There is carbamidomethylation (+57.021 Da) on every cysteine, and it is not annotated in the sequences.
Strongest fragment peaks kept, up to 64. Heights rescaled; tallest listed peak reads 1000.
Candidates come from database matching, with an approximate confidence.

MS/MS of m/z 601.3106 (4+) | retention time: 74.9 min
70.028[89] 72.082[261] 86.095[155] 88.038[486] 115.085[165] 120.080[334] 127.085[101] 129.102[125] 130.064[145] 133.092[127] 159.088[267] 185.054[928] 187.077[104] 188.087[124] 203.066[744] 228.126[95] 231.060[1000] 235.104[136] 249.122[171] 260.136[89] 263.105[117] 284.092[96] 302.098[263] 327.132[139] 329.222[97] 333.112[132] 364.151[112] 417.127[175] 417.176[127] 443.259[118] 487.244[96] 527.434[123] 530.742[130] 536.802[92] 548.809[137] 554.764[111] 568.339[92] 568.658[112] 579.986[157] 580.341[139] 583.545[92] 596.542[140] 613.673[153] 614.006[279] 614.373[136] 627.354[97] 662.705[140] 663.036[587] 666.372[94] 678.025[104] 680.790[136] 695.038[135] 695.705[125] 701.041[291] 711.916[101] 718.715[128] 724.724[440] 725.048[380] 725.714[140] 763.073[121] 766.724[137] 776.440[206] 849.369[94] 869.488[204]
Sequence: DDADFTWEVVKPLKWEKPQA, 0.99
Formula: C112H164N26O33 | Monoisotopic mass: 2401.1954 Da | Mass error: +7.4 ppm | Matched intensity: 49% | Order not fixed by the main ion series: V9-K11, P12-E16, K17-A20
Peak annotations: y_4 at 443.259; y_9^2+ at 548.809; y_12^2+ at 711.916; y_13^2+ at 776.440; y_14^2+ at 869.488; y_14^3+ at 579.986; y_15^3+ at 613.673; y_16^3+ at 662.705; y_17^3+ at 701.041; y_18^3+ at 724.724; y_19^3+ at 763.073; b_2 at 231.060; b_3 at 302.098; b_4 at 417.127; b_3-H2O at 284.092; a_1 at 88.038; a_2 at 203.066; int FT at 249.122; int DFT at 364.151; int TWE at 417.176; Imm-V at 72.082; Imm-L/I at 86.095; Imm-F at 120.080; y_15^3+ M+1 at 614.006

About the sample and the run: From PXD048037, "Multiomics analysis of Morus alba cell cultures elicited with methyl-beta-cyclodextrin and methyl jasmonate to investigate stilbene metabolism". The biological source of the sample is Morus alba. Conditions of this sample: material: suspension culture cells; extract: total protein, phenol extraction, tryptic digest; time: 72 h. For digestion, trypsin was used. Recorded with CID fragmentation (instrument: 6550 iFunnel Q-TOF LC/MS).